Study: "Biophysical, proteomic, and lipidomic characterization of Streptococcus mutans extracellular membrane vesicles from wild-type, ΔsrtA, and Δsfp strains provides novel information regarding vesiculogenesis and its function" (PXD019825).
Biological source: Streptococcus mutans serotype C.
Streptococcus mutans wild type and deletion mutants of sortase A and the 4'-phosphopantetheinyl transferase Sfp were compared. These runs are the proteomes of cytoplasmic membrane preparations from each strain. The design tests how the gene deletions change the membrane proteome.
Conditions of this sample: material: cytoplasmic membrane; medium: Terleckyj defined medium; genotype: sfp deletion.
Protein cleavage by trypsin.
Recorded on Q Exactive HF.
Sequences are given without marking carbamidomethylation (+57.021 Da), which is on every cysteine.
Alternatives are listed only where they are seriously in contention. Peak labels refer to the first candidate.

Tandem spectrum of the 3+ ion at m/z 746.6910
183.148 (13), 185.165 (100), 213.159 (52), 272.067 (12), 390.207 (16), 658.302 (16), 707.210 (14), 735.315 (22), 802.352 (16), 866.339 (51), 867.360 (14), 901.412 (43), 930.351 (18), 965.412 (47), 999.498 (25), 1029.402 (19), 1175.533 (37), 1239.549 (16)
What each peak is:
390.207 → y4+
930.351 → y8+
1029.402 → y9+ +V
1239.549 → y11+ +PI
213.159 → b2+ +LV
999.498 → b9+
965.412 → y9-CH4SO+
185.165 → a2+
Proposed sequence: LVETQDAKNPIVM[Oxidation]M[Oxidation]MDSGAR
Confidence: long shot
Not ruled out: LVETQDAKNPIVMM[Oxidation]M[Oxidation]DSGAR (long shot); LVETQDAKNPIVM[Oxidation]MM[Oxidation]DSGAR (long shot)
The peaks do not settle the modification site.
Protein match: DNA-directed RNA polymerase subunit beta' (rpoC, Q8DS47)
Species: Streptococcus mutans
Observed mass: 2237.051 Da